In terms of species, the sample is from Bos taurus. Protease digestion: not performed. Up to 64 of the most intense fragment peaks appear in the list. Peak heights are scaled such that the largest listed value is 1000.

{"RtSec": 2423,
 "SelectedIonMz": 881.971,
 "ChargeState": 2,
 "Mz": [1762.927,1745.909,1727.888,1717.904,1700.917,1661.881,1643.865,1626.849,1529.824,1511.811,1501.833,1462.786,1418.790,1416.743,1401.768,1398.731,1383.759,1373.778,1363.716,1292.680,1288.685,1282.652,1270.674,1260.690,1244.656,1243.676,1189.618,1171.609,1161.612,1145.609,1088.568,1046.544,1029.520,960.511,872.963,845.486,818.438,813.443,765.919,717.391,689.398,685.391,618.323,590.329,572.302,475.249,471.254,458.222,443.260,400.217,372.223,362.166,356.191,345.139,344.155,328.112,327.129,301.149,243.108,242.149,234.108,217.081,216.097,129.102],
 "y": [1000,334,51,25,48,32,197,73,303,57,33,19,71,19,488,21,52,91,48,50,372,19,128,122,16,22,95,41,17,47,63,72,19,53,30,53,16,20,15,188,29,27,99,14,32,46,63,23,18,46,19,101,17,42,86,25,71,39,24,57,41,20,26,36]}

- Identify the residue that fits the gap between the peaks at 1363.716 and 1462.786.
  Gap 99.070: valine (V), residue mass 99.068.

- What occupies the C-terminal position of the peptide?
  That is threonine (T).

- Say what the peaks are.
  234.108 (y2), 362.166 (y3), 475.249 (y4), 1046.544 (y9), 1145.609 (y10), 1292.680 (y11), 1363.716 (y12), 1462.786 (y13), 301.149 (b3), 400.217 (b4), 471.254 (b5), 618.323 (b6), 717.391 (b7), 845.486 (b8), 960.511 (b9), 1088.568 (b10), 1189.618 (b11), 1288.685 (b12), 1401.768 (b13), 1529.824 (b14), 1643.865 (b15), 216.097 (y2-H2O), 217.081 (y2-NH3), 344.155 (y3-H2O), 345.139 (y3-NH3), 458.222 (y4-NH3), 1029.520 (y9-NH3), 1171.609 (b11-H2O), 1270.674 (b12-H2O), 1383.759 (b13-H2O), 1511.811 (b14-H2O), 1626.849 (b15-NH3), 372.223 (a4), 443.260 (a5), 590.329 (a6), 689.398 (a7), 1260.690 (a12), 1373.778 (a13), 1501.833 (a14), 872.963 (parent-H2O++), 1762.927 (parent), 242.149 (internal-IQ), 243.108 (internal-QN), 356.191 (internal-IQN)

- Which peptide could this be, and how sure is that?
  1) KGDVAFVKDQTVIQNT 0.99

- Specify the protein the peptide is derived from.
  Serotransferrin (TF, Q29443), residues 553 to 568.